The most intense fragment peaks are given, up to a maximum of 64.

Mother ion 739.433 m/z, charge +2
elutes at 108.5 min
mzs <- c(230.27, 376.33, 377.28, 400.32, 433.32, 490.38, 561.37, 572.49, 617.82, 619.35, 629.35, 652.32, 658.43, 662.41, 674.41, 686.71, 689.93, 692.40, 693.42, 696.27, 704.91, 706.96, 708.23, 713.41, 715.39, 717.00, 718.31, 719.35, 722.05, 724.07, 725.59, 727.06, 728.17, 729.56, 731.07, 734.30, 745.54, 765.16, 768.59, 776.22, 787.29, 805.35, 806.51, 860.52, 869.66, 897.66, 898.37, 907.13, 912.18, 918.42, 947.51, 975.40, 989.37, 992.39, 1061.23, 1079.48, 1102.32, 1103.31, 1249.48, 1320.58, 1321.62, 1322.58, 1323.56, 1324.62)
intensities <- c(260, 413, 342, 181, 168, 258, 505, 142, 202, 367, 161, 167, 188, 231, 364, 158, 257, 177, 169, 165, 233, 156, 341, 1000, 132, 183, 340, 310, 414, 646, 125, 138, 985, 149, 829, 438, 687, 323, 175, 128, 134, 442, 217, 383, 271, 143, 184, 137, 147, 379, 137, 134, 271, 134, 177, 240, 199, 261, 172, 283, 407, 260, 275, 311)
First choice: (tmt)-AVSWLC(cam)VGK(tmt) (confidence 90%)
PTMs: a TMT 6/10/11-plex tag on the N-terminus, carbamidomethylation on C6 and a TMT 6/10/11-plex tag on K9; Elemental formula: C62[13C]8H114N14[15N]2O16S; Theoretical neutral mass: 1476.8529 Da; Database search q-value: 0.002; From protein: Centromere protein I (CENPI, Q92674); Residues: 147-155; Organism: Homo sapiens; Residues whose order the peaks leave open: A1-V2, S3-W4, C6-V7
Fragment ions:
805.35: y5
376.33: y1
806.51: y5 iso1
400.32: b2
692.40: y4
768.59: b5-H2O
433.32: y2

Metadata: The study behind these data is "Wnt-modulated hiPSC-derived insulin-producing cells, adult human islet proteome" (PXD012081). This one is from Homo sapiens. The sample: run type: fraction series; material: hiPSC-derived pancreatic endocrine cells and adult pancreatic islets (mixed in TMT pool); extract: basic pH reversed-phase peptide fraction. Digestion protease: trypsin. For these measurements the instrument was Orbitrap Fusion and fragmentation was done by CID. Expect fragment mass errors of up to 0.5 m/z.